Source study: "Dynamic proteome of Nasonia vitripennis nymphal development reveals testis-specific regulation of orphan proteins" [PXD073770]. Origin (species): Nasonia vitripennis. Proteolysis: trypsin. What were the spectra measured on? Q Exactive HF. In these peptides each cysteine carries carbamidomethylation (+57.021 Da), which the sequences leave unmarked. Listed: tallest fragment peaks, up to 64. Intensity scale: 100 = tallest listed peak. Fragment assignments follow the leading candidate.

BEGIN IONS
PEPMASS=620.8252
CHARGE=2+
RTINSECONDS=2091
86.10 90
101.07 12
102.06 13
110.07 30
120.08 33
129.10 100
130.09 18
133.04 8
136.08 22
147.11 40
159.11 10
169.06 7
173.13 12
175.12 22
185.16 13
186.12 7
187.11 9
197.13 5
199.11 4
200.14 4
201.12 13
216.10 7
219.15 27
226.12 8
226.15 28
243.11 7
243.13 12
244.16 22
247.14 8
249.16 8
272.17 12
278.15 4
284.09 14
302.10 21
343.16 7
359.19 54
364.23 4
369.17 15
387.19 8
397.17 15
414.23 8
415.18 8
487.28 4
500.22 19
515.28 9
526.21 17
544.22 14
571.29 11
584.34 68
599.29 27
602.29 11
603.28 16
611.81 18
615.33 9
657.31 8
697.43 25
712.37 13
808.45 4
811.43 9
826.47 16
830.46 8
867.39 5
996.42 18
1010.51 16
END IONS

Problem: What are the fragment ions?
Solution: 147.11 y1 +K, 359.19 y3 +PD, 487.28 y4 +K, 584.34 y5 +P, 697.43 y6 +I, 826.47 y7 +E, 302.10 b3 +EGD, 415.18 b4 +L, 544.22 b5 +E, 657.31 b6 +I, 129.10 y1-H2O, 130.09 y1-NH3, 808.45 y7-H2O, 169.06 b2-H2O, 284.09 b3-H2O, 397.17 b4-H2O, 526.21 b5-H2O, 102.06 a1, 387.19 a4, 611.81 prec-H2O²⁺, 226.15 PK internal, 243.13 LE internal, 86.10 imm(L/I)

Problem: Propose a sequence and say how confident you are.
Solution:
1. EGDLEIPKPDK, probability 99%

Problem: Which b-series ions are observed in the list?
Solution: b3, b4, b5 and b6.

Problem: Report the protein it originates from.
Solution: Kazal-like domain-containing protein (A0A7M7QMC3), residues 522 to 532; number of other genes with the same peptide: 3.

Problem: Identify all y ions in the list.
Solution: y1, y3, y4, y5, y6 and y7.

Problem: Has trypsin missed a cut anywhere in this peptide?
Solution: Zero missed sites.